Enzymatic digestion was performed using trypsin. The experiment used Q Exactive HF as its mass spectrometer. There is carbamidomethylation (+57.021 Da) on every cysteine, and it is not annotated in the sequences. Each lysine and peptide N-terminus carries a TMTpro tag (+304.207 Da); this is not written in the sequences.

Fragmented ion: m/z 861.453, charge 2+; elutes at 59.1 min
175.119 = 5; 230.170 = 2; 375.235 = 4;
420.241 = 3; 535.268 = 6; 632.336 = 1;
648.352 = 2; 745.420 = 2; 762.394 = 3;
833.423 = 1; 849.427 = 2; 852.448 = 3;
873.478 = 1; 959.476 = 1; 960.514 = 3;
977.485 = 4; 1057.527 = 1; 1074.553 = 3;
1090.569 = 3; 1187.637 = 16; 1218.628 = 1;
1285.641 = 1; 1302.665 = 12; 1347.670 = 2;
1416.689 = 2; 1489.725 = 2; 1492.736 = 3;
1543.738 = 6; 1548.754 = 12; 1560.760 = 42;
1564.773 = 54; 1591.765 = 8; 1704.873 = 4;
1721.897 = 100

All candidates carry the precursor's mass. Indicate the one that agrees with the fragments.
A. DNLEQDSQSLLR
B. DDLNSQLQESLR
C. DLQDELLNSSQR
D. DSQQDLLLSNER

B
Matched b and y ions per candidate: 3 for A, 18 for B, 3 for C and 3 for D.

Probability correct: 99%
Fragment matches: 1721.897: precursor; 1187.637: y10; 1302.665: y11; 535.268: b2; 175.119: y1; 977.485: b6; 375.235: y3; 420.241: b1; 1074.553: y9; 852.448: precursor-H2O++; 1090.569: b7; 762.394: b4; 960.514: y8; 1416.689: b10-H2O; 648.352: b3; 745.420: y6; 1347.670: b9; 849.427: b5; 1218.628: b8; 873.478: y7; 632.336: y5; 959.476: b6-H2O; 1285.641: y11-NH3; 1057.527: y9-NH3